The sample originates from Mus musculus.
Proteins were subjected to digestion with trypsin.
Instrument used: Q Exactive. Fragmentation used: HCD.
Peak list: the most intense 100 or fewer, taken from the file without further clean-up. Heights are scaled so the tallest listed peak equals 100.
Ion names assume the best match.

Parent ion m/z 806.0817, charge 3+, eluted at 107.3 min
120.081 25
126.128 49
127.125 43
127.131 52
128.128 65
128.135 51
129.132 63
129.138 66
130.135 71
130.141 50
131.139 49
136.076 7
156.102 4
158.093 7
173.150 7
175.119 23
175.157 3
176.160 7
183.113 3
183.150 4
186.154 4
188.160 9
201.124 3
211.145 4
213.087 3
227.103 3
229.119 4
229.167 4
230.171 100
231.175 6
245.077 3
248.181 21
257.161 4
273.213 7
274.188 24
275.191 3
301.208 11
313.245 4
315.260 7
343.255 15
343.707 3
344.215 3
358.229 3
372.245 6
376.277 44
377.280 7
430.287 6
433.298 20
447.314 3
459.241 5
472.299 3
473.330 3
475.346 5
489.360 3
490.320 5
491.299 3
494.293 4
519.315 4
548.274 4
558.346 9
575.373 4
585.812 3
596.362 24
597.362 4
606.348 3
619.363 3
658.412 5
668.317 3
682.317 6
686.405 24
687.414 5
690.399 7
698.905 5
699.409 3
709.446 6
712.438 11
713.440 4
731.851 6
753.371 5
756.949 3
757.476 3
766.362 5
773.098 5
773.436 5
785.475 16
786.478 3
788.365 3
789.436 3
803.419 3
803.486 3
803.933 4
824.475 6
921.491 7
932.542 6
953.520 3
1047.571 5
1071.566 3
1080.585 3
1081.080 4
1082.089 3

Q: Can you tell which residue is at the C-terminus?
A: Lysine (K).

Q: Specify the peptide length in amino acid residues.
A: 17 residues.

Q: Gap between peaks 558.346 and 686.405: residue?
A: The gap comes to 128.059. The residue that fits is glutamine (Q), residue mass 128.059.

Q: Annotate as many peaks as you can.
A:
376.28	y1+ +K(tmt)
433.30	y2+ +G
596.36	y3+ +Y
709.45	y4+ +I
824.48	y5+ +D
953.52	y6+ +E
343.26	b1+ +(tmt)-I
430.29	b2+ +S
558.35	b3+ +Q
686.41	b4+ +Q
785.48	b5+ +V
932.54	b6+ +F
1047.57	b7+ +D
315.26	a1+
658.41	a4+
757.48	a5+
120.08	imm F
136.08	imm Y
230.17	cleaved tag
126.13	tag reporter
127.13	tag reporter
127.13	tag reporter
128.13	tag reporter
128.14	tag reporter
129.13	tag reporter
129.14	tag reporter
130.14	tag reporter
130.14	tag reporter
131.14	tag reporter
231.18	cleaved tag iso1
377.28	y1+ iso1
597.36	y3+ iso1
687.41	b4+ iso1
786.48	b5+ iso1

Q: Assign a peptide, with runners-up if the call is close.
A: (tmt)-ISQQVFDGNNMEDIYGK(tmt) - 0.99

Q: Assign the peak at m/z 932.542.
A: Identity of m/z 932.542: b6+ - the first 6 residues (ISQQVF), charge 1+.

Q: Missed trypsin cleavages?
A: Zero.

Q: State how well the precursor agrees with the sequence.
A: Error in ppm: +3.6 (calculated m/z 806.0788).